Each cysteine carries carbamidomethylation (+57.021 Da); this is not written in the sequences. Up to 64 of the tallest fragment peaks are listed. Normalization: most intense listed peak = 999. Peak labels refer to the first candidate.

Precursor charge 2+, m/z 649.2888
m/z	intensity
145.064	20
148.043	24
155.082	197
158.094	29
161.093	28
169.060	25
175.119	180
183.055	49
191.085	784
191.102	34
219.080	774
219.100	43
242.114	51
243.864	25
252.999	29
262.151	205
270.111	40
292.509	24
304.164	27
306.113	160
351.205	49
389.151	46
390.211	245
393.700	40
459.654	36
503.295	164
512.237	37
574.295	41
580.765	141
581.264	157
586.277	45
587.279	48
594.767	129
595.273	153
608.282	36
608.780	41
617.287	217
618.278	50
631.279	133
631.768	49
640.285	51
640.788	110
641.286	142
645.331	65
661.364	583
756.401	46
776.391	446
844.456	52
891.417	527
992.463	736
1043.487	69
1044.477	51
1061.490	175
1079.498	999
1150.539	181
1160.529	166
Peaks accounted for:
y1 +R: 175.119
y2 +S: 262.151
y3 +Q: 390.211
y4 +L: 503.295
y6 +GT: 661.364
y7 +D: 776.391
y8 +D: 891.417
y9 +T: 992.463
y10 +S: 1079.498
y11 +A: 1150.539
b2 +M(ox)A: 219.080
b3 +S: 306.113
y1-17: 158.094
y10-18: 1061.490
b2-64: 155.082
b3-64: 242.114
b4-18: 389.151
a2: 191.085
precursor-64^2: 617.287
precursor-18^2: 640.285
Peptide matches:
* M(ox)ASTDDGTLQSR, 0.99
Formula: C49H84N16O23S; From protein: Ran-binding protein 3 (RANBP3, Q9H6Z4); Position in protein: 431-442; Order not fixed by the main ion series: G7-T8

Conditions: The material is from Homo sapiens. Sample conditions: run type: fraction series; strain: Jurkat; material: cell lysate; extract: ubiquitinated peptides (COFRADIC enrichment); method: Q Exactive. The spectra were recorded with HCD fragmentation.